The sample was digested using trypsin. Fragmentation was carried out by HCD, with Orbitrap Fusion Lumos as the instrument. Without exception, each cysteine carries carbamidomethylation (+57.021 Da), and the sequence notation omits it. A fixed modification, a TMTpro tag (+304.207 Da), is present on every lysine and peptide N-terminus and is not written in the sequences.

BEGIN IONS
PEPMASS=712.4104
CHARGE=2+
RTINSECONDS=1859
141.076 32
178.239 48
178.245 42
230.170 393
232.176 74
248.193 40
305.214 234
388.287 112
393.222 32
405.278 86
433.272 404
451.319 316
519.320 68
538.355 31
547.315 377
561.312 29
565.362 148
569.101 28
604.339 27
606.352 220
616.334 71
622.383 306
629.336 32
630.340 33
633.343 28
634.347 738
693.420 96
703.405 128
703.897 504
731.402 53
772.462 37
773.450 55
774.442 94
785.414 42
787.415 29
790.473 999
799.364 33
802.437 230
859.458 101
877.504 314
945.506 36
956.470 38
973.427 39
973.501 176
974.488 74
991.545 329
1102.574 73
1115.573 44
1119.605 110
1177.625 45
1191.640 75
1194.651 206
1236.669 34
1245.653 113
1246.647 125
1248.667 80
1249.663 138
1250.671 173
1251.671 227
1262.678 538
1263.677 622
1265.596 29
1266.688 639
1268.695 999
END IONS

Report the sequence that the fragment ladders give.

The precursor at m/z 712.4104 with charge 2+ has a neutral mass of 1422.806 Da.

The y ladder begins at 19.018 (water plus a proton) and is read from the C-terminus:
y1 451.319: +432.301 = K(+304.21)
y2 565.362: +114.043 = N
y3 622.383: +57.021 = G
y4 693.420: +71.037 = A
y5 790.473: +97.053 = P
y6 877.504: +87.031 = S
y7 991.545: +114.041 = N
From the final y ion to the whole peptide (MH+): 432.27 = Q with the terminal +304.21

b-ion ladder, read starting at the N-terminus, from a single proton (1.007):
b1 433.272: +432.265 = Q with the terminal +304.21
b2 547.315: +114.043 = N
b3 634.347: +87.032 = S
b4 731.402: +97.055 = P
b5 802.437: +71.035 = A
b6 859.458: +57.021 = G
b7 973.501: +114.043 = N
The last b ion falls 432.30 short of MH+ minus water, which corresponds to K(+304.21)

The peptide in the match is QNSPAGNK, at 1422.808 Da by calculation.

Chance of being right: 0.99
Fragment annotation:
305.214 tag ion
405.278 a1
433.272 b1
451.319 y1
519.320 a2
547.315 b2
565.362 y2
606.352 a3
616.334 b3-H2O
622.383 y3
634.347 b3
693.420 y4
703.405 parent-H2O++
703.897 parent-NH3++
731.402 b4
773.450 y5-NH3
774.442 a5
785.414 b5-NH3
790.473 y5
802.437 b5
859.458 b6
877.504 y6
945.506 a7
956.470 b7-NH3
973.501 b7
991.545 y7